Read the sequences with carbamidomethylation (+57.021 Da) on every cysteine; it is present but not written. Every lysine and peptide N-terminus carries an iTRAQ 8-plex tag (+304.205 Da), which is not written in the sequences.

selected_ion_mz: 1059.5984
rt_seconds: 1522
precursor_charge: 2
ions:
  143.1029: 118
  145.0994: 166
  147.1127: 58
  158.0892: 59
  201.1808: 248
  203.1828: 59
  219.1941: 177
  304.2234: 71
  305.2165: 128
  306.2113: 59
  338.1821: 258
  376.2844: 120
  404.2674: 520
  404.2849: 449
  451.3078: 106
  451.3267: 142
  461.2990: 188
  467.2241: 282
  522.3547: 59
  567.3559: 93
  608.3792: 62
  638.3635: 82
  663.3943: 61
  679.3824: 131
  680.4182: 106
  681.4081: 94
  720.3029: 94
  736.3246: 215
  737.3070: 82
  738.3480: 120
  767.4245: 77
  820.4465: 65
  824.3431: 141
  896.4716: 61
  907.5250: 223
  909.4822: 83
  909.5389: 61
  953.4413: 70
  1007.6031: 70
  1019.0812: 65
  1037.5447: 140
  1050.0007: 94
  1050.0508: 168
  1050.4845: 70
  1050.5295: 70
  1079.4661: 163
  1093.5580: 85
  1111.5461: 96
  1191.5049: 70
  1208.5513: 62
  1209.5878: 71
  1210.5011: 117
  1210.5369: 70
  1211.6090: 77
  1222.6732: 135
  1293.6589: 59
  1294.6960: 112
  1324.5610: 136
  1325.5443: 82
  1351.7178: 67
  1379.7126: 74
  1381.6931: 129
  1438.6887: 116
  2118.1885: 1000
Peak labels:
451.3267	y(1)
522.3547	y(2)
680.4182	y(4)
1007.6031	y(7)
1222.6732	y(10)
1351.7178	y(11)
404.2849	b(1)
767.4245	b(4)
896.4716	b(5)
1111.5461	b(8)
663.3943	y(4)-NH3
1093.5580	b(8)-H2O
376.2844	a(1)
Assignment: VYAEEGSAVLDSAAK
Probability correct: 99%
Modifications: only the fixed ones | Error: +16.8 ppm | Share of listed intensity explained: 18% | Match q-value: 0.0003 | Precursor neutral mass: 2117.182 Da | Order not shown by the fragments: Y2-E4, G6-A8, V9-D11, S12-A13

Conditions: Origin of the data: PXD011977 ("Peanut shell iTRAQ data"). The sample was taken from Arachis hypogaea. Experimental condition: run type: fraction series; material: shell; extract: high-pH reversed-phase peptide fraction; itraq channels: mixed treatment conditions. Proteins were proteolysed with trypsin. Measured on TripleTOF 5600.